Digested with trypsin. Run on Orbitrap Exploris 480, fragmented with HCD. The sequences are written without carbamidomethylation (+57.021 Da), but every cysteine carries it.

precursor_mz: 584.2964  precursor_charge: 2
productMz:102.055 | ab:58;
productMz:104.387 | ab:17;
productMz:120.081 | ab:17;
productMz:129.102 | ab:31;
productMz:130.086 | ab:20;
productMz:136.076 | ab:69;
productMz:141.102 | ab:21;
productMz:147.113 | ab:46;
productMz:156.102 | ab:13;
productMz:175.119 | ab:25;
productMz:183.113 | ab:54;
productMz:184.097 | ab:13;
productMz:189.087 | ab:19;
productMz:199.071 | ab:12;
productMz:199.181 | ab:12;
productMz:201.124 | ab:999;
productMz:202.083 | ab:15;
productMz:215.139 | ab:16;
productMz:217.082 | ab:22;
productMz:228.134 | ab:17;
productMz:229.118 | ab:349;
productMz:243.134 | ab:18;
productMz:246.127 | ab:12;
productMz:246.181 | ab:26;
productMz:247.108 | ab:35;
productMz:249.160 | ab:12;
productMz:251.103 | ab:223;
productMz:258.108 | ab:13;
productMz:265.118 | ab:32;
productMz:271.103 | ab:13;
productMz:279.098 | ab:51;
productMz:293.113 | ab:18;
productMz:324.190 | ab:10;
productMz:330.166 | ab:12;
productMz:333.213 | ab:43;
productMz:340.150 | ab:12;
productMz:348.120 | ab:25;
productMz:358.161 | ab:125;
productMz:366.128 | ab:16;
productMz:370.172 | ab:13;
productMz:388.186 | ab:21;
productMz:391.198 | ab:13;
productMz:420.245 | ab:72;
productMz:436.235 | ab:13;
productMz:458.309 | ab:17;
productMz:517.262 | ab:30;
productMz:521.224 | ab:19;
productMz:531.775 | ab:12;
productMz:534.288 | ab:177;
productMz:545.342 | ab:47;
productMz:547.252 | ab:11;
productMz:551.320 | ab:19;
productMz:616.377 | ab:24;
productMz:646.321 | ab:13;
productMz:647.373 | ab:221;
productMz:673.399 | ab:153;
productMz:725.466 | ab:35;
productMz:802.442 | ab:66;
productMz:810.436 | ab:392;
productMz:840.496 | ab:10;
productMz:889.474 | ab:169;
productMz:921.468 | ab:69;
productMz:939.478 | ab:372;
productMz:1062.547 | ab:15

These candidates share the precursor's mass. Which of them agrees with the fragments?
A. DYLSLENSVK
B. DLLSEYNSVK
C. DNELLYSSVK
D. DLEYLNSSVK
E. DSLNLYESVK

D.

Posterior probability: 99%
Fragment assignments: Imm-E at 102.055; y(1)-H2O at 129.102; y(1)-NH3 at 130.086; Imm-Y at 136.076; y(1) at 147.113; a(2) at 201.124; int(NS) at 202.083; int(LE-CO) at 215.139; int(LN) at 228.134; b(2) at 229.118; int(LE) at 243.134; y(2) at 246.181; int(EY-CO) at 265.118; int(EY) at 293.113; y(6)(2+) at 324.190; a(3) at 330.166; y(3) at 333.213; b(3)-H2O at 340.150; b(3) at 358.161; int(NSSV) at 388.186; int(YLN) at 391.198; y(4) at 420.245; y(5)-NH3 at 517.262; b(4) at 521.224; y(5) at 534.288; y(6) at 647.373; y(7) at 810.436; y(8)-H2O at 921.468; y(8) at 939.478